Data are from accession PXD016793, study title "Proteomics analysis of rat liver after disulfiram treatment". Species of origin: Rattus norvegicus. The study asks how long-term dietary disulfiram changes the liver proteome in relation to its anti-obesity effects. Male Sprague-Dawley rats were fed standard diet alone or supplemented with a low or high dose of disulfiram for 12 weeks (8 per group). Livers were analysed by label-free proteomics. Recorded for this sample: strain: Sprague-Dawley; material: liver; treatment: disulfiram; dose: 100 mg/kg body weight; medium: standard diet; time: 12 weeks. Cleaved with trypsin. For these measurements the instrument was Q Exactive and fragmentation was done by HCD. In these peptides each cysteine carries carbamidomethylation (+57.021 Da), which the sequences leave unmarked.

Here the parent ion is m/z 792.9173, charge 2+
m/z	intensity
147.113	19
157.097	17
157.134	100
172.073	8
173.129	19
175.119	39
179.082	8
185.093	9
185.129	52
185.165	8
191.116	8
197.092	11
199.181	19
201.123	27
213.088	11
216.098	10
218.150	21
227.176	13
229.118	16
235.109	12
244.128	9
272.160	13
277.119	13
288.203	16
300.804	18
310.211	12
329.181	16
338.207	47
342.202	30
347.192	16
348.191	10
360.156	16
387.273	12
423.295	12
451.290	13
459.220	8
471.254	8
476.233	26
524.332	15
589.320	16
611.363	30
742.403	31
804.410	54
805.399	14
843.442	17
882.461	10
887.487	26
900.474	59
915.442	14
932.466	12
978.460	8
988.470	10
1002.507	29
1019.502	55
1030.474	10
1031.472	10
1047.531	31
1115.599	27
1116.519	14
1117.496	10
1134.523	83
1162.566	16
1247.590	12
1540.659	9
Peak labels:
  147.113 y1 +K
  218.150 y2 +A
  347.192 y3 +E
  476.233 y4 +E
  589.320 y5 +L
  804.410 y7 +SQ
  932.466 y8 +Q
  1019.502 y9 +S
  1134.523 y10 +D
  338.207 b3 +[Gln->pyro-Glu]-QLL
  451.290 b4 +L
  201.123 y2-17
  329.181 y3-18
  915.442 y8-17
  1116.519 y10-18
  1117.496 y10-17
  310.211 a3
  423.295 a4
  342.202 int. LLD
Peptide call: [Gln->pyro-Glu]-QLLLDSQSQLEEAK 0.90
Theoretical neutral mass: 1583.8043 Da; Precursor mass error: +10.0 ppm; Matched intensity: 37%; Protein match: Ribosome-binding protein 1 (Rrbp1, F1M853); Position in protein: 1275-1288; Measured neutral mass: 1583.820 Da; Order not fixed by the main ion series: Q1-L3, S8-Q9
Apparently also in the isolation window: SLGNVIDPDTIISGGK (2+, m/z 793.43): b5 471.254, y9 887.487, y10 1002.507, y11 1115.599